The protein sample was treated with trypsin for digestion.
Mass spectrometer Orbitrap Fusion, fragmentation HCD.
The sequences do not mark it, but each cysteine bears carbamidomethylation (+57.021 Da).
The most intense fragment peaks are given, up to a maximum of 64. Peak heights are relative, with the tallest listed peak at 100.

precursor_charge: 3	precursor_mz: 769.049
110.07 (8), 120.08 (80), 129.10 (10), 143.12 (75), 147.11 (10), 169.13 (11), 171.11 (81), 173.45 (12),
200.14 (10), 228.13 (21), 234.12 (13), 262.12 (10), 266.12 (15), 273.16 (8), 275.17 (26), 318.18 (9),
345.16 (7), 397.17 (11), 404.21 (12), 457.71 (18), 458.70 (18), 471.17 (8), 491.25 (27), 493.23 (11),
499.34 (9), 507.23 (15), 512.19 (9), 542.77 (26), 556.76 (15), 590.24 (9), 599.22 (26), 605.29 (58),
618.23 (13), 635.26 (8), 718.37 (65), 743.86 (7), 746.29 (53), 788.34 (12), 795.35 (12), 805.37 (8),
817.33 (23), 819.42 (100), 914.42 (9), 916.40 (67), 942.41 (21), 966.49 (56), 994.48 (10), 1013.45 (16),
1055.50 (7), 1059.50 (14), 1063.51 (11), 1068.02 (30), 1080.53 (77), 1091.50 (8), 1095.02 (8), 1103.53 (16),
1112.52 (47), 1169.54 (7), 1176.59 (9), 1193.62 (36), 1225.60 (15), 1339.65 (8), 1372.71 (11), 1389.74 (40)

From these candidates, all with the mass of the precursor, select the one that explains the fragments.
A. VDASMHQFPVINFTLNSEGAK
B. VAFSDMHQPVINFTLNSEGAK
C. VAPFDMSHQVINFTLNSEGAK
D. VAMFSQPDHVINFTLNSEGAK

Option B. b and y ions with a match: 21 for A, 26 for B, 20 for C and 20 for D.

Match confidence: 0.99
Identified fragments: y8 = 819.42; b2 = 171.11; imm(F) = 120.08; y10 = 1080.53; a2 = 143.12; b8 = 916.40; y7 = 718.37; y6 = 605.29; y9 = 966.49; b10 = 1112.52; y13 = 1389.74; y11 = 1193.62; y19++ = 1068.02; y5 = 491.25; y3 = 275.17; internal IN = 228.13; b8++ = 458.70; b9 = 1013.45; y20++ = 1103.53; b11 = 1225.60; b9++ = 507.23; internal HQ = 266.12; b10++ = 556.76; y19-NH3++ = 1059.50; internal NF-CO = 234.12; y4 = 404.21; b7 = 788.34; y13-NH3 = 1372.71; internal MHQ = 397.17; y10-NH3 = 1063.51; y18++ = 994.48; internal NF = 262.12; y2-H2O = 200.14; y1-H2O = 129.10; y1 = 147.11; b3 = 318.18; y11-NH3 = 1176.59; internal DMHQ = 512.19; y20-NH3++ = 1095.02; internal SDMH = 471.17; imm(H) = 110.07; b12 = 1339.65; b13++ = 743.86